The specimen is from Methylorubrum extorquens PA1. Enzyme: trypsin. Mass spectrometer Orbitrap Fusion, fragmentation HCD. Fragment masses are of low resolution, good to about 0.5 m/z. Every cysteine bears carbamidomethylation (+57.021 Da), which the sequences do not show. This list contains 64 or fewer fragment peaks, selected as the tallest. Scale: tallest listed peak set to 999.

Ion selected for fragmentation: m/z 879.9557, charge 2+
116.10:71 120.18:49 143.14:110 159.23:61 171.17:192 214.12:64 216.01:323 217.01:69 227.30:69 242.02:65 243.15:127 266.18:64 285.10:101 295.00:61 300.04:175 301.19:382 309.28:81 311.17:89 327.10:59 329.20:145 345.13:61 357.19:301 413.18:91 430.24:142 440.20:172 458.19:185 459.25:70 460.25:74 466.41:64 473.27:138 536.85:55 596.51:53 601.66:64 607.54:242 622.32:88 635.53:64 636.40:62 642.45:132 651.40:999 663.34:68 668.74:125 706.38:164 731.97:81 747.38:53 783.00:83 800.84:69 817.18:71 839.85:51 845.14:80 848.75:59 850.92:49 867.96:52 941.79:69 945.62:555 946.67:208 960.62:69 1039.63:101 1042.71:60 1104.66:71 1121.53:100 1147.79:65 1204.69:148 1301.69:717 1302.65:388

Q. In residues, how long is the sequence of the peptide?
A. Length: 18 residues.

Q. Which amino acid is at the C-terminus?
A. Arginine, R.

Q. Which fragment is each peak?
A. 120.18: imm F, 159.23: b2, 216.01: b3, 301.19: a4, 311.17: b4-H2O, 329.20: b4, 430.24: a5, 440.20: b5-H2O, 458.19: b5, 459.25: b5 isotope, 460.25: y4, 473.27: y9++, 607.54: y5, 642.45: y13-H2O++, 651.40: y13++, 706.38: y6, 800.84: y16++, 848.75: y8, 945.62: y9, 946.67: y9 isotope, 1042.71: y10-H2O, 1147.79: y11, 1204.69: y12, 1301.69: y13, 1302.65: y13 isotope

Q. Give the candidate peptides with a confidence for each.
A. SAGLEPGSDPAAVFTALR, 99%

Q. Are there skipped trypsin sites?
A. Zero missed sites.